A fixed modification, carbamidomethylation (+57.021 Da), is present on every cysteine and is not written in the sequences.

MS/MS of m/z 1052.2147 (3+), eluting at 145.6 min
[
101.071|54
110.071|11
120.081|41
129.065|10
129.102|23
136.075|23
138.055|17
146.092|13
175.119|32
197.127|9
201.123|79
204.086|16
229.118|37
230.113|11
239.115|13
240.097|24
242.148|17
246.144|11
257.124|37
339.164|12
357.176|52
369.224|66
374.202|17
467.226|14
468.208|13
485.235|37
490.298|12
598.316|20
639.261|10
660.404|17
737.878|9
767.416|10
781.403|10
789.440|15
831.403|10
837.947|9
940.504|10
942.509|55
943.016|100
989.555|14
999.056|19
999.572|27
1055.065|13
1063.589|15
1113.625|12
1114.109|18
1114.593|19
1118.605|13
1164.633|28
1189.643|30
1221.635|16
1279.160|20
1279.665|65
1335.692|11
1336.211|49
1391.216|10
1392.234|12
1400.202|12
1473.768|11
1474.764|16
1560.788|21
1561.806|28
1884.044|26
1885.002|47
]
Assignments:
y1 +R: 175.12
y4 +TTI: 490.30
y6 +GL: 660.40
y7 +E: 789.44
y9 +TV: 989.56
y10 +E: 1118.61
y11 +A: 1189.64
y13 +HF: 1473.77
y14 +S: 1560.79
y17 +PLL: 1884.04
y17++: 942.51
y18++ +L: 999.06
y20++ +TQ: 1113.63
y22++ +DT: 1221.64
y23++ +D: 1279.16
y24++ +L: 1335.69
b2 +DL: 229.12
b3 +Q: 357.18
b4 +Q: 485.24
b5 +L: 598.32
y25-NH3++: 1391.22
b3-H2O: 339.16
b4-H2O: 467.23
b4-NH3: 468.21
a2: 201.12
int(TQ): 230.11
int(LQ): 242.15
int(QQ): 257.12
immonium Q: 101.07
immonium H: 110.07
immonium F: 120.08
y17++ 13C: 943.02
y13 13C: 1474.76
Assignment: DLQQLDDTTQLPLLSHFAETVEGLTTIR 99%
Molecular formula: C138H224N36O48
Calculated monoisotopic mass: 3153.6194 Da
Precursor mass error: +0.9 ppm
Share of listed intensity explained: 58%
Neutral mass: 3153.622 Da
Order taken from the database: D1-L2, D7-T8, T9-Q10, P12-L14, H16-F17, T20-V21, G23-L24, T25-I27

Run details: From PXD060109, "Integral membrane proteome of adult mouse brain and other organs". Sampled organism(s): Mus musculus. The sample: genotype: wild type; material: forebrain; extract: integral membrane fraction (carbonate-extracted); time: adult. Cleaved with trypsin.